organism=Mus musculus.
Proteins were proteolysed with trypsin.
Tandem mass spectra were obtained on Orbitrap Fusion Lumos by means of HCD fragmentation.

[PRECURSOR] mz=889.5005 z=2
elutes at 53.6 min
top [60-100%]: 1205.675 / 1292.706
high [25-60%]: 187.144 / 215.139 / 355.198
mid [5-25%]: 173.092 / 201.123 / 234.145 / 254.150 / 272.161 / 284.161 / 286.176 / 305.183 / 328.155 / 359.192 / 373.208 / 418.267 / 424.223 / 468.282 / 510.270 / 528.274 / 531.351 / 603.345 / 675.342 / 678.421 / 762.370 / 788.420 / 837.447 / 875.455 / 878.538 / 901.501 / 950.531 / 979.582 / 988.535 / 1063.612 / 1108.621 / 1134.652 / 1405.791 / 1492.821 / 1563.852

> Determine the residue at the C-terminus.
Lysine, K.

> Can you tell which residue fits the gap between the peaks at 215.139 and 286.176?
Difference 71.037, in line with alanine (A) (residue mass 71.037).

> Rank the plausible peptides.
TLASLSPETSLFIIASK - 99%

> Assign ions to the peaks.
- 187.144: a_2
- 201.123: int(SL)
- 215.139: b_2
- 234.145: y_2
- 286.176: b_3
- 305.183: y_3
- 355.198: b_4-H2O
- 359.192: int(ASLS)
- 373.208: b_4
- 418.267: y_4
- 468.282: b_5-H2O
- 531.351: y_5
- 603.345: y_11^2+
- 678.421: y_6
- 878.538: y_8
- 979.582: y_9
- 1108.621: y_10
- 1205.675: y_11
- 1292.706: y_12
- 1405.791: y_13
- 1492.821: y_14
- 1563.852: y_15
Likely co-fragmented peptide: TAVDSGIALLTNFQVTK (2+, m/z 889.49): b_2 173.092, b_3 272.161, y_7 837.447, y_8 950.531, y_9 1063.612, y_10 1134.652